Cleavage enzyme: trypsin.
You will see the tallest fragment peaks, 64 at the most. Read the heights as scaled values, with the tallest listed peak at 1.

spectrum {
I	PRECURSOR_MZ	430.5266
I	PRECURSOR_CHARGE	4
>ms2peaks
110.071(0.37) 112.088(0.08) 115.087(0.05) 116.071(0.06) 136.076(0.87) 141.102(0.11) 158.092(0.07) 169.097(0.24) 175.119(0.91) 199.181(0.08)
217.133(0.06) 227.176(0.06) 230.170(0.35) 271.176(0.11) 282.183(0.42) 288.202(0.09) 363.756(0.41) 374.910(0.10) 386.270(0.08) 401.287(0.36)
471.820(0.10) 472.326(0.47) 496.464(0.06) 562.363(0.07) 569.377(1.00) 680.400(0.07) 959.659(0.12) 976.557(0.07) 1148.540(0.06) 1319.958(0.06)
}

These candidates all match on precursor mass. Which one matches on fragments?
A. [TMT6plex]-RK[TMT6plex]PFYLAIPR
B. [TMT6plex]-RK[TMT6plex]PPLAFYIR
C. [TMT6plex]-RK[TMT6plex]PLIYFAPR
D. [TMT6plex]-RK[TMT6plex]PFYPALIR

Pick D, [TMT6plex]-RK[TMT6plex]PFYPALIR.

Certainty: 0.99
Ions assigned: y1 at 175.12, y2 at 288.20, y3 at 401.29, y4 at 472.33, y5 at 569.38, y8 at 976.56, b1 at 386.27, y1-NH3 at 158.09, y2-NH3 at 271.18, b2-NH3^2 at 363.76, PA-CO internal at 141.10, PA internal at 169.10, LI-CO internal at 199.18, LI internal at 227.18, PAL internal at 282.18, immonium R-NH3 at 112.09, immonium Y at 136.08, intact tag at 230.17